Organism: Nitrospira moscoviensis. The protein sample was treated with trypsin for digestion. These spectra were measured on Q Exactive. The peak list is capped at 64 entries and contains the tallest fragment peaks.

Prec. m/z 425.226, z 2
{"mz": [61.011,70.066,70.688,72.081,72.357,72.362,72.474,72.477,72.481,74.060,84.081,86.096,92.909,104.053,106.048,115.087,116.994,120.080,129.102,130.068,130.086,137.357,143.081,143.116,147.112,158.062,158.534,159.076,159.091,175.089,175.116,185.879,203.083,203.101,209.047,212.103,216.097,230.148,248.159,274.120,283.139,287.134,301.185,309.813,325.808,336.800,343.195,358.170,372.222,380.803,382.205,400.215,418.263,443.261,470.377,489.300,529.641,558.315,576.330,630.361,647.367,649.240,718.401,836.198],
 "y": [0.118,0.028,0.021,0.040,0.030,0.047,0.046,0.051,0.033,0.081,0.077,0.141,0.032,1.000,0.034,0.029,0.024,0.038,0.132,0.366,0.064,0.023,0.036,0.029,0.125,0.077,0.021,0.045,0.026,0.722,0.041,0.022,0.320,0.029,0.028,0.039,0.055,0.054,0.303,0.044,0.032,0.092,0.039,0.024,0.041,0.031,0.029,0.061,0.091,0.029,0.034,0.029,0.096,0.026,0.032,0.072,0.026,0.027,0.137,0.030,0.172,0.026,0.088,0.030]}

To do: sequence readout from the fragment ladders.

The precursor's neutral mass is 848.437 Da, given m/z 425.226 and charge 2+.

y series, C-terminal end first, starting from the mass of water plus a proton (19.018):
y1 147.112: +128.094 = K
y2 248.159: +101.047 = T
y4 418.263: +170.104 = possibly A + V, or G + L/I (order not shown)
y5 489.300: +71.037 = A
y6 576.330: +87.030 = S
y7 647.367: +71.037 = A
y8 718.401: +71.034 = A
What is left from the last y ion to MH+: 131.04 = M

b ladder, starting at 1.007 for a proton, read from the N-terminus:
b2 203.083: +202.076 = possibly A + M, or D + S, or T + T (order not shown)
b3 274.120: +71.037 = A

These singly charged ions give only part of the sequence: MAASA[gap 170.104]TK.

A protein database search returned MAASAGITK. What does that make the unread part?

GI weighs 170.106, for the gap of 170.104.
Total: 848.443 Da calculated, 848.437 Da from the precursor.

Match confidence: 99%
Assignments: 74.060 is imm T | 84.081 is imm K-NH3 | 86.096 is imm L/I | 104.053 is imm M | 115.087 is internal AA-CO | 129.102 is y1-H2O | 130.086 is y1-NH3 | 143.081 is internal AA | 147.112 is y1 | 159.076 is internal AS | 175.089 is a2 | 203.083 is b2 | 216.097 is internal SAG | 230.148 is y2-H2O | 248.159 is y2 | 274.120 is b3 | 287.134 is internal ASAG | 343.195 is internal AGIT | 418.263 is y4 | 489.300 is y5 | 558.315 is y6-H2O | 576.330 is y6 | 647.367 is y7 | 718.401 is y8